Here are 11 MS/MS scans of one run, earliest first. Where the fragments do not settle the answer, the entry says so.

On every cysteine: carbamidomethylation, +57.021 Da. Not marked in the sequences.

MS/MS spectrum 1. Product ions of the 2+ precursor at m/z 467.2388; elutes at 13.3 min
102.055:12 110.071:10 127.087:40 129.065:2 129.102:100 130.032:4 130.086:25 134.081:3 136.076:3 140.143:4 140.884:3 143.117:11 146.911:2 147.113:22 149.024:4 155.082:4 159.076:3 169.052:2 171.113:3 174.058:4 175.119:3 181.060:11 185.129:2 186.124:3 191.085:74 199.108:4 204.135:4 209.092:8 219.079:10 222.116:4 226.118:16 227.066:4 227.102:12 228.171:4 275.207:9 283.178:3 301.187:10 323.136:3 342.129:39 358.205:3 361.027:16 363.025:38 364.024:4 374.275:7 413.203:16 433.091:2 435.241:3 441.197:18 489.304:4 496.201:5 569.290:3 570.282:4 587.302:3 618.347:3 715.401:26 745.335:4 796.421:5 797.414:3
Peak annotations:
- y1-18, 129.102
- a2, 191.085
- int PED, 342.129
- y6, 715.401
- y1-17, 130.086
- y1, 147.113
- int PEDV, 441.197
- immonium E, 102.055
- b2, 219.079
- y2, 275.207
- y3, 374.275
- b5-64, 496.201
- y4, 489.304
- b2-64, 155.082
- y5, 618.347
- int PEDVK, 569.290
- precursor-64^2, 435.241
- y6^2, 358.205
Match: M[+15.9949]APEDVKK
Confidence in the match: near certain
Mods: oxidation on M1; Elemental formula: C39H68N10O14S; Calculated mass: 932.4637 Da; Mass error: -0.7 ppm; Observed mass: 932.463 Da

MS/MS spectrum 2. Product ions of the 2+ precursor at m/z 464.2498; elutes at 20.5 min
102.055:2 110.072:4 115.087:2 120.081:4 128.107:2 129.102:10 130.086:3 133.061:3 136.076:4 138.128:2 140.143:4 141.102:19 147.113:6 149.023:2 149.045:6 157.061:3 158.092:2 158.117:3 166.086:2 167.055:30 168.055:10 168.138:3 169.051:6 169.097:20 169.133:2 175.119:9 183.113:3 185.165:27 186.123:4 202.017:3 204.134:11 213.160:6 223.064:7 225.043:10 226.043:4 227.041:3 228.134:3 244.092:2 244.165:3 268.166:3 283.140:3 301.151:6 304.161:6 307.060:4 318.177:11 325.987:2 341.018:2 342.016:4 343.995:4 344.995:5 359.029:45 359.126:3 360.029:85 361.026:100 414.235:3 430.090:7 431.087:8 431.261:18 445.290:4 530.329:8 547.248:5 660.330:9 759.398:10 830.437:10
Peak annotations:
- b2, 169.097
- a2, 141.102
- y6, 759.398
- y7, 830.437
- y5, 660.330
- y1, 175.119
- y2, 304.161
- y4, 547.248
- b3, 268.166
- y1-17, 158.092
- immonium E, 102.055
Match: PAVINEER
Confidence in the match: near certain
Mods: none; Elemental formula: C39H66N12O14; Calculated mass: 926.4821 Da; Mass error: +3.1 ppm; Protein match: GLOBIN domain-containing protein (A0A7I4Y475); Organism: Haemonchus contortus; Observed mass: 926.485 Da

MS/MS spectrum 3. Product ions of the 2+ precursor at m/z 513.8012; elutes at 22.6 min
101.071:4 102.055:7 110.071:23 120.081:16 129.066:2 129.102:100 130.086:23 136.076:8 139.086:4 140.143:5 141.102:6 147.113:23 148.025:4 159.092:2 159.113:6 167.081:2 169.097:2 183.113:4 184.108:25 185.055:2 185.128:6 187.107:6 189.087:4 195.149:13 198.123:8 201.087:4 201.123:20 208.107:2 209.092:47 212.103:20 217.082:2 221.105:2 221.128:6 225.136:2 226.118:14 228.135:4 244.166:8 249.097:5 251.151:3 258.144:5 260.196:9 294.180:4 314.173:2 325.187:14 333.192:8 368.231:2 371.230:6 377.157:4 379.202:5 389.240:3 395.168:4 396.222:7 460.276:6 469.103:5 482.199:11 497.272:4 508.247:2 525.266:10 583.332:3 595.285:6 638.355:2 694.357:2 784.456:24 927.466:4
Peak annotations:
- y1-18, 129.102
- y7, 784.456
- y1-17, 130.086
- y1, 147.113
- b2-17, 226.118
- y2, 260.196
- immonium E, 102.055
- y3-18, 371.230
- y4, 460.276
- y3, 389.240
- b6, 638.355
- b2-18, 225.136
Match: NKPNLAELK
Confidence in the match: near certain
Mods: none; Elemental formula: C45H79N13O14; Calculated mass: 1025.5869 Da; Mass error: +0.9 ppm; Observed mass: 1025.588 Da

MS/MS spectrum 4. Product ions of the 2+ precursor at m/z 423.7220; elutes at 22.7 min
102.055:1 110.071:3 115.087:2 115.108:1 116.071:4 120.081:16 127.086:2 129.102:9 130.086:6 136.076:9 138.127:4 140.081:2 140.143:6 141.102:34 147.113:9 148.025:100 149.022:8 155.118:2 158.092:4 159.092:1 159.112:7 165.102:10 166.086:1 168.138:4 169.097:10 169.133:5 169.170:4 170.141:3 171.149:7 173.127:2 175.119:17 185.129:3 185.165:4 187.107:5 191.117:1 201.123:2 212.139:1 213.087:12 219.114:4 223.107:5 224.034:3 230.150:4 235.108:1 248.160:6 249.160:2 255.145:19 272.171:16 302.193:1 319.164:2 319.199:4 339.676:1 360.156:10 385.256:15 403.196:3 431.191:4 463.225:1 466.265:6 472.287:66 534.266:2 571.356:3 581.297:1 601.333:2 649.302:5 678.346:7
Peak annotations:
- a2, 141.102
- immonium F, 120.081
- int PDF, 360.156
- b2, 169.097
- y1-18, 129.102
- y1, 147.113
- y6, 678.346
- y1-17, 130.086
- y2, 248.160
- y4, 466.265
- int APDF, 431.191
- y2-18, 230.150
- y3, 319.199
- y5, 581.297
- y6^2, 339.676
Match: PAPDFATK
Confidence in the match: very likely
Mods: none; Elemental formula: C39H59N9O12; Calculated mass: 845.4283 Da; Mass error: +1.3 ppm; Protein match: thioredoxin-dependent peroxiredoxin (Q6J3P3); Organism: Haemonchus contortus; Observed mass: 845.429 Da

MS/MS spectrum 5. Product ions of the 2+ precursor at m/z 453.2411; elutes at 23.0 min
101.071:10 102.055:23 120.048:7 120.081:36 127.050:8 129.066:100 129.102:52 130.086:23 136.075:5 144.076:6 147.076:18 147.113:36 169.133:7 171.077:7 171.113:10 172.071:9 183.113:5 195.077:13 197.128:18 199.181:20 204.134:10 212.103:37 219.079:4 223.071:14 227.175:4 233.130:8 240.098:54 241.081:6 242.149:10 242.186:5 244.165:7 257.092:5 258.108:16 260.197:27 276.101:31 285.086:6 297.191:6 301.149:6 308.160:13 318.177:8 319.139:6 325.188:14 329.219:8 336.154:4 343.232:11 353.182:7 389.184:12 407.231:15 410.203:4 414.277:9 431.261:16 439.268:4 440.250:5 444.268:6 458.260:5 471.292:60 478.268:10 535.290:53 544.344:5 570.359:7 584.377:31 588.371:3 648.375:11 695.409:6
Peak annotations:
- y5-64, 471.292
- b2-18, 240.098
- y5, 535.290
- y1-18, 129.102
- y1, 147.113
- y6-64, 584.377
- int GAM[+15.9949], 276.101
- y2, 260.197
- y1-17, 130.086
- a1, 102.055
- b2, 258.108
- y3, 407.231
- int IGAM[+15.9949], 389.184
- y6, 648.375
- y3-64, 343.232
- y4, 478.268
- int IGA, 242.149
- immonium Q, 101.071
- b3-18, 353.182
- b2-17, 241.081
- y2-18, 242.186
- b4-18, 410.203
Match: EQIGAM[+15.9949]LK
Confidence in the match: near certain
Mods: oxidation on M6; Elemental formula: C38H68N10O13S; Calculated mass: 904.4688 Da; Mass error: -1.3 ppm; Protein match: Parasitic stage specific protein 2 (E0YDP1); Organism: Haemonchus contortus; Observed mass: 904.468 Da

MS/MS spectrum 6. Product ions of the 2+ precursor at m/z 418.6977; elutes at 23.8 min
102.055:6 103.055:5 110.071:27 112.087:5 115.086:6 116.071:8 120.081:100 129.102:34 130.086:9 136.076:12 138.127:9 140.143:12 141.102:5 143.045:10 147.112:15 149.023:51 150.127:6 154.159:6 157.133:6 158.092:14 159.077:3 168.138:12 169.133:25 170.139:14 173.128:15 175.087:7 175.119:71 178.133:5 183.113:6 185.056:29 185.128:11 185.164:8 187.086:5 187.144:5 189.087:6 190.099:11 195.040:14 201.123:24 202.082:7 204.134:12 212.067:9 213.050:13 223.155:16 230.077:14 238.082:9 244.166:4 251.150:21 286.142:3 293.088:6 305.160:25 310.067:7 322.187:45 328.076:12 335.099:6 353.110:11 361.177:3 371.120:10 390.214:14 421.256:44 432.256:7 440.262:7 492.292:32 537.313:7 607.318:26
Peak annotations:
- immonium F, 120.081
- y1, 175.119
- y2, 322.187
- y3, 421.256
- y4, 492.292
- y5, 607.318
- y2-17, 305.160
- y1-17, 158.092
- b2, 230.077
- b2-17, 213.050
- b3-17, 328.076
- b2-18, 212.067
- a2, 202.082
- immonium R-17, 112.087
- int DAV, 286.142
Match: DNDAVFR
Confidence in the match: near certain
Mods: none; Elemental formula: C35H53N11O13; Calculated mass: 835.3824 Da; Mass error: -1.9 ppm; Observed mass: 835.381 Da

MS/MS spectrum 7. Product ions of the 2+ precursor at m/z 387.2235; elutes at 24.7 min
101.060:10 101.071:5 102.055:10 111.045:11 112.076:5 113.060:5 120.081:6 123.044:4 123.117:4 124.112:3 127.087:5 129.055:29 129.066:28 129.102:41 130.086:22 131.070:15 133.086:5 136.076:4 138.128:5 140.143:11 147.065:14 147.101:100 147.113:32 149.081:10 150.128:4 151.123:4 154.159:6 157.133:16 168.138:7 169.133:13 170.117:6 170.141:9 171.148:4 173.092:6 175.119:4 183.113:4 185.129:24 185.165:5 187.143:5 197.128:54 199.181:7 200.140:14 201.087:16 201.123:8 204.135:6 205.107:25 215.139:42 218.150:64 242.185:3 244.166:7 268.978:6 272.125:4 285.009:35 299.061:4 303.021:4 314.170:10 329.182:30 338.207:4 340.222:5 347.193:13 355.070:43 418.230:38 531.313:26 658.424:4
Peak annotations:
- y2, 218.150
- a2, 215.139
- y1-18, 129.102
- y4, 418.230
- y1, 147.113
- y3-18, 329.182
- y5, 531.313
- y1-17, 130.086
- y2-18, 200.140
- y3, 347.193
- int LAE, 314.170
- a1, 102.055
- y2-17, 201.123
- b3-18, 338.207
- int AEA, 272.125
Match: EILAEAK
Confidence in the match: very likely
Mods: none; Elemental formula: C34H60N8O12; Calculated mass: 772.4331 Da; Mass error: -0.8 ppm; Observed mass: 772.432 Da

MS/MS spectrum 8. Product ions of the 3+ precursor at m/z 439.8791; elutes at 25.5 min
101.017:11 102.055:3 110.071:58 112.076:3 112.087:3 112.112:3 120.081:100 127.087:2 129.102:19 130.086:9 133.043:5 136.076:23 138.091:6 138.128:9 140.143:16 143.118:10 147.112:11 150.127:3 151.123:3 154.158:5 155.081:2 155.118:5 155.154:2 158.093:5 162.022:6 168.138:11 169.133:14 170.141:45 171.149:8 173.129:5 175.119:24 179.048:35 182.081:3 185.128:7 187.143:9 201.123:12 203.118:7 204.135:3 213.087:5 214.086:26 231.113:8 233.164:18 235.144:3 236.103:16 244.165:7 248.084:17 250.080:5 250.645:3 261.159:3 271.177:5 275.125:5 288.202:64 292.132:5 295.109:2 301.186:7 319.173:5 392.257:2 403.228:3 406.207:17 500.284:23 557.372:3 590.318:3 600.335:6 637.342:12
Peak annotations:
- immonium F, 120.081
- y2, 288.202
- immonium H, 110.071
- y1, 175.119
- y4, 500.284
- y5, 637.342
- b2-64, 231.113
- y2-17, 271.177
- y5^2, 319.173
- y1-17, 158.093
- y4^2, 250.645
- immonium R-17, 112.087
- y3, 403.228
- b2, 295.109
Match: FM[+15.9949]FTHHPDLR isolated at M+1
Confidence in the match: near certain
Mods: oxidation on M2; Elemental formula: C60H85N17O15S; Calculated mass: 1315.6132 Da; Protein match: GLOBIN domain-containing protein (A0A7I4YSD6); Organism: Haemonchus contortus; Observed mass: 1316.615 Da (M+1 peak)

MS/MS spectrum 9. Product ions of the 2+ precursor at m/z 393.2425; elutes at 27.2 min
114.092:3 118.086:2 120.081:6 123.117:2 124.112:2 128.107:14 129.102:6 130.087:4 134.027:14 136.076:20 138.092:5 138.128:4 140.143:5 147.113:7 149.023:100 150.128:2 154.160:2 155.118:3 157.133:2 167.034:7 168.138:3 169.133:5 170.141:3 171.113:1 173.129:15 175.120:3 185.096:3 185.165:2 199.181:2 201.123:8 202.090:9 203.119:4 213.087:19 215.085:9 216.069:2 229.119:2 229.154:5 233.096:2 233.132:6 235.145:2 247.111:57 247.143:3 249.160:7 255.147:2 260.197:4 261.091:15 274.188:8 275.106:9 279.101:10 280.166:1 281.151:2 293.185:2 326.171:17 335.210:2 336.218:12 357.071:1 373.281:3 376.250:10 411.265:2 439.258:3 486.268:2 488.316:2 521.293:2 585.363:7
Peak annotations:
- a2, 173.129
- b2, 201.123
- y1, 147.113
- y5, 585.363
- y1-18, 129.102
- y2, 260.197
- y1-17, 130.087
- y4, 488.316
- b4, 411.265
- y5^2, 293.185
- b3-18, 280.166
Match: LSPIDIK
Confidence in the match: toss-up
Other possibilities: VTPDLLK (long shot)
Observed mass: 784.470 Da

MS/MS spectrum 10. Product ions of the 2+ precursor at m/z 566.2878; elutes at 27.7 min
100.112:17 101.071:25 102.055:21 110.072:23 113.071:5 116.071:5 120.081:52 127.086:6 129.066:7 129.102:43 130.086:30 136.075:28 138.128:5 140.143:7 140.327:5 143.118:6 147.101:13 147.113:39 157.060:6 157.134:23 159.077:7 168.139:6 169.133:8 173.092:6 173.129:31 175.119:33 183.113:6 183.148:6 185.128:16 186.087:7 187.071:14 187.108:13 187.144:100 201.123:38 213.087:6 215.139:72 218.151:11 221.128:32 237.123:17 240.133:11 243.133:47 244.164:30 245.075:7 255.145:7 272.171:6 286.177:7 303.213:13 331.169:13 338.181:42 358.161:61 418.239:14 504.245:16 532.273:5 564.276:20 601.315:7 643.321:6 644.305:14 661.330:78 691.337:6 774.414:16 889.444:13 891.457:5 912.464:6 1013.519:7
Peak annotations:
- y5, 661.330
- a2, 215.139
- b3, 358.161
- b2, 243.133
- y2, 338.181
- y1, 175.119
- immonium Y, 136.075
- immonium E, 102.055
- y4, 564.276
- y6, 774.414
- y5-17, 644.305
- y5^2, 331.169
- y7, 889.444
- y5-18, 643.321
Match: LEDIPPEYR
Confidence in the match: near certain
Mods: none; Elemental formula: C51H78N12O17; Calculated mass: 1130.5608 Da; Mass error: +0.2 ppm; Observed mass: 1130.561 Da

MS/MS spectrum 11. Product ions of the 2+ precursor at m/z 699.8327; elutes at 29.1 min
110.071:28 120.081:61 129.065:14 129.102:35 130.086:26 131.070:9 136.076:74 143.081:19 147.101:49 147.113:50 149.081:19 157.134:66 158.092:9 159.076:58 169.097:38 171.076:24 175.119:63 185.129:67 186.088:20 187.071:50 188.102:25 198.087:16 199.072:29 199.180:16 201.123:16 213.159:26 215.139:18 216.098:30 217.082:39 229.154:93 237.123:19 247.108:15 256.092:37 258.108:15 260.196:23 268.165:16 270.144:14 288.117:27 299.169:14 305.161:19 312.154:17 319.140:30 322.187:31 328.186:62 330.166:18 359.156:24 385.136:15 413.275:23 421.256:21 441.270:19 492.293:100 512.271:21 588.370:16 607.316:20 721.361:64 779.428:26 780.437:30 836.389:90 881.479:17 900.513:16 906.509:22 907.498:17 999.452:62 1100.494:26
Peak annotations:
- y4, 492.293
- y7, 836.389
- immonium Y, 136.076
- b2, 185.129
- a2, 157.134
- y6, 721.361
- y1, 175.119
- y8, 999.452
- immonium F, 120.081
- y2, 322.187
- y9, 1100.494
- y3, 421.256
- y5, 607.316
- y2-17, 305.161
- b3, 299.169
- y1-17, 158.092
Match: LANTYDNDAVFR
Confidence in the match: near certain
Mods: none; Elemental formula: C61H91N17O21; Calculated mass: 1397.6575 Da; Mass error: -4.8 ppm; Observed mass: 1397.651 Da

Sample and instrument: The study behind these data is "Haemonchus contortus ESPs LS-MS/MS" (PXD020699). Source organism: Haemonchus contortus. ESPs incubated with goat TGF-β1, co-IP with anti-TGF-β1 or control IgG on Protein A/G agarose; FASP trypsin digestion, C18 desalting; Easy nLC C18 60 min gradient, Q Exactive positive mode, top-20 HCD DDA. The sample: material: excretory-secretory products. The sample was digested using trypsin. MS2 spectra: HCD, acquired on Q Exactive.